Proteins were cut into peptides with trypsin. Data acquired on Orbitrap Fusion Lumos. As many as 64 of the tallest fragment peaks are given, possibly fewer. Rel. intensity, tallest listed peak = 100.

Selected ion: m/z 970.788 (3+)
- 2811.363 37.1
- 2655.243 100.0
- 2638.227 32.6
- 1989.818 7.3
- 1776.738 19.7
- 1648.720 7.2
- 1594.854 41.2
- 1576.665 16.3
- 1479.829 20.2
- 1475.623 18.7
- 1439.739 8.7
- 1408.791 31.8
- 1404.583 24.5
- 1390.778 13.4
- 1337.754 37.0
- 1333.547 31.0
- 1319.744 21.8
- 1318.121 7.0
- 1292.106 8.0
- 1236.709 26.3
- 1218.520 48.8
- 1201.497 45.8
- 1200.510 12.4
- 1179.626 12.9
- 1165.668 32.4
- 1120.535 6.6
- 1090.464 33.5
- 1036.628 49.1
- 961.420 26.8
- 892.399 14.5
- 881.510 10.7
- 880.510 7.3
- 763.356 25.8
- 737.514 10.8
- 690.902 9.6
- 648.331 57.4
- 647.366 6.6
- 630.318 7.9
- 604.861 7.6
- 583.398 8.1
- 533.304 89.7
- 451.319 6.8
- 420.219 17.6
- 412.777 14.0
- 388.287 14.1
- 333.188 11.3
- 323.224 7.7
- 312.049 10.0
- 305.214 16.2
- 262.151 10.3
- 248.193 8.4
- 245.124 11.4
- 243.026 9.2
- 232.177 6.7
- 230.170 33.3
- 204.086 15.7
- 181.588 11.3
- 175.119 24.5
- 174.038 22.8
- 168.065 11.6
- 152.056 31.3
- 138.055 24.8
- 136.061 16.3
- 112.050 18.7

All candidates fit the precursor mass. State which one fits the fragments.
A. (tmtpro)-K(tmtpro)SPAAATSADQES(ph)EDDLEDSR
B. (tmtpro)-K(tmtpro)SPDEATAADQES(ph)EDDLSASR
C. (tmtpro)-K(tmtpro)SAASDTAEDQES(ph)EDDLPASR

B fits best. The matched b and y ions number 4 for A, 17 for B and 5 for C.

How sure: almost certain
Fragment ions:
175.119 → y1
262.151 → y2
333.188 → y3
420.219 → y4
533.304 → y5
648.331 → y6
763.356 → y7
892.399 → y8
737.514 → b1
412.777 → b2++
1036.628 → b4
1165.668 → b5
1236.709 → b6
1337.754 → b7
1408.791 → b8
1479.829 → b9
1594.854 → b10
245.124 → y2-NH3
630.318 → y6-H2O
961.420 → y9-H3PO4
1090.464 → y10-H3PO4
1218.520 → y11-H3PO4
1333.547 → y12-H3PO4
1404.583 → y13-H3PO4
1475.623 → y14-H3PO4
1576.665 → y15-H3PO4
1776.738 → y17-H3PO4
1319.744 → b7-H2O
1390.778 → b8-H2O
305.214 → tag ion